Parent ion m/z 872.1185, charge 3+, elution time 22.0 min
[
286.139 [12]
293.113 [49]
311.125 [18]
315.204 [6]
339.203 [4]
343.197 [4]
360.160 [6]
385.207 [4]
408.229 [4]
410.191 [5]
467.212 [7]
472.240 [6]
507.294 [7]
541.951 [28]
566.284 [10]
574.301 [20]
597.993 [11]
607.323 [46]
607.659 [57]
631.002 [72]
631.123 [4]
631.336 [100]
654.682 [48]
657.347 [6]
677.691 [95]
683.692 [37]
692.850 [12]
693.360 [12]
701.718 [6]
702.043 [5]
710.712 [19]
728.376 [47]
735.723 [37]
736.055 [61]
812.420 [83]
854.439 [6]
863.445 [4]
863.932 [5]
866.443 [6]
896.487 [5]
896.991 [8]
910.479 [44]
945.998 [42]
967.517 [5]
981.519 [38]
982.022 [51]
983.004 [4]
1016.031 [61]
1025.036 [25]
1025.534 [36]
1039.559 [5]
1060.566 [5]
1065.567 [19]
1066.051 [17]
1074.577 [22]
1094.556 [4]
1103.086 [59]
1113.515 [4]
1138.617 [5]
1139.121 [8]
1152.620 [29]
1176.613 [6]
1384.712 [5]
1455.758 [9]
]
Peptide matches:
* RGQGPETTIVHHAAPAPVAASVGVEY [99%]
Share of listed intensity explained: 50%
Backbone bonds with an ion: 13 of 25
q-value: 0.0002
Protein: Biotin carboxyl carrier protein of acetyl-CoA carboxylase (accB, Q1D0B8)
Position in protein: 64-89
Neutral mass: 2613.334 Da
Cleavage: one end was not made by the enzyme
Order not fixed by the main ion series: R1-V10, P15-A16, P17-V18, E25-Y26
Peak identities:
311.125: y2+
410.191: y3+
467.212: y4+
566.284: y5+
1039.559: b10+
1176.613: b11+
657.347: b12++
1384.712: b13+
692.850: b13++
1455.758: b14+
728.376: b14++
812.420: b16++
910.479: b18++
945.998: b19++
981.519: b20++
1025.036: b21++
1074.577: b22++
1103.086: b23++
1152.620: b24++
293.113: y2-H2O+
1016.031: b21-H2O++
1065.567: b22-H2O++
1066.051: b22-NH3++
1094.556: b23-NH3++
866.443: prec-NH3+++
286.139: GVE internal
339.203: APVA internal
343.197: SVGV internal
385.207: VGVE internal
507.294: PAPVAA internal
982.022: b20++ isotope
1025.534: b21++ isotope

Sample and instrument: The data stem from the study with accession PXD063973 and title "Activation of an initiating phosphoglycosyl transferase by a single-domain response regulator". Organism of origin: Myxococcus xanthus DK 1622. Recorded for this sample: strain: DK1622 background; material: cells. Peptides were produced with trypsin as the protease. Spectra were recorded on Orbitrap Exploris 480 using HCD fragmentation.